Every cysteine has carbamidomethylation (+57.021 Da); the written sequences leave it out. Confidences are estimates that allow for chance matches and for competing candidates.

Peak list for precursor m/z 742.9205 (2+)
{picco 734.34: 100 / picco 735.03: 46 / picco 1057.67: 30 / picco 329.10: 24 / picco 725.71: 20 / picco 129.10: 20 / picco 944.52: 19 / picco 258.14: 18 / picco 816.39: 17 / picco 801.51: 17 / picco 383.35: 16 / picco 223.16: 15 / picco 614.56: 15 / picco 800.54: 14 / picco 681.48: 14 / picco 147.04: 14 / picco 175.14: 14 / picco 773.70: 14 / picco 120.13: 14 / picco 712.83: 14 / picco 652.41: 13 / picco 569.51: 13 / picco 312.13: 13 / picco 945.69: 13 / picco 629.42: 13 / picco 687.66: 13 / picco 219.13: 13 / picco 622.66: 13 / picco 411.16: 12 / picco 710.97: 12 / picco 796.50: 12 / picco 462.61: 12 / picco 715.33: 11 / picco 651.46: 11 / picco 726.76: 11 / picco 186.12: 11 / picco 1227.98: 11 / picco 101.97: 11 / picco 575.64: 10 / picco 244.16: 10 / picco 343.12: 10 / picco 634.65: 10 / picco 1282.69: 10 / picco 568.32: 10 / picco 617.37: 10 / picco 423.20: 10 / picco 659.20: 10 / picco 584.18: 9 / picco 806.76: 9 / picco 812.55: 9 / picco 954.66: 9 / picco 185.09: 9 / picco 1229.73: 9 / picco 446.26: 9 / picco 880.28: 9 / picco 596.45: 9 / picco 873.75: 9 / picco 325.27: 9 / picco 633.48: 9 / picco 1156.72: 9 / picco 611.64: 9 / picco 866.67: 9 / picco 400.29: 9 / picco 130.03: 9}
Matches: {"QEAVIQELKEVAK": "very high"}
Chemical formula: C65H113N17O22
Precursor error: +1.2 ppm
Cleavages seen: 7 of 12
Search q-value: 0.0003
Source protein: Microneme protein MIC10 (MIC10, A0A125YLT9)
Residues: 110-122
Fragment assignments:
{picco 734.34: 100 "precursor-H2O^2" / picco 735.03: 46 "?" / picco 1057.67: 30 "y9" / picco 329.10: 24 "b3" / picco 725.71: 20 "?" / picco 129.10: 20 "y1-H2O" / picco 944.52: 19 "y8" / picco 258.14: 18 "b2" / picco 816.39: 17 "y7" / picco 801.51: 17 "?" / picco 383.35: 16 "?" / picco 223.16: 15 "?" / picco 614.56: 15 "y11^2" / picco 800.54: 14 "?" / picco 681.48: 14 "?" / picco 147.04: 14 "y1" / picco 175.14: 14 "?" / picco 773.70: 14 "?" / picco 120.13: 14 "?" / picco 712.83: 14 "?" / picco 652.41: 13 "?" / picco 569.51: 13 "?" / picco 312.13: 13 "b3-NH3" / picco 945.69: 13 "y8+i" / picco 629.42: 13 "?" / picco 687.66: 13 "?" / picco 219.13: 13 "?" / picco 622.66: 13 "?" / picco 411.16: 12 "b4-NH3" / picco 710.97: 12 "?" / picco 796.50: 12 "?" / picco 462.61: 12 "?" / picco 715.33: 11 "?" / picco 651.46: 11 "?" / picco 726.76: 11 "?" / picco 186.12: 11 "?" / picco 1227.98: 11 "?" / picco 101.97: 11 "?" / picco 575.64: 10 "?" / picco 244.16: 10 "?" / picco 343.12: 10 "?" / picco 634.65: 10 "?" / picco 1282.69: 10 "?" / picco 568.32: 10 "?" / picco 617.37: 10 "?" / picco 423.20: 10 "?" / picco 659.20: 10 "?" / picco 584.18: 9 "?" / picco 806.76: 9 "?" / picco 812.55: 9 "?" / picco 954.66: 9 "?" / picco 185.09: 9 "?" / picco 1229.73: 9 "?" / picco 446.26: 9 "y4" / picco 880.28: 9 "?" / picco 596.45: 9 "?" / picco 873.75: 9 "?" / picco 325.27: 9 "?" / picco 633.48: 9 "?" / picco 1156.72: 9 "y10" / picco 611.64: 9 "?" / picco 866.67: 9 "?" / picco 400.29: 9 "?" / picco 130.03: 9 "?"}

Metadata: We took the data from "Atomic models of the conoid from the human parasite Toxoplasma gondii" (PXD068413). Organism: Toxoplasma gondii. Protein cleavage by trypsin. The data come from Orbitrap Eclipse. The fragment scans are low resolution (about ±0.5 m/z).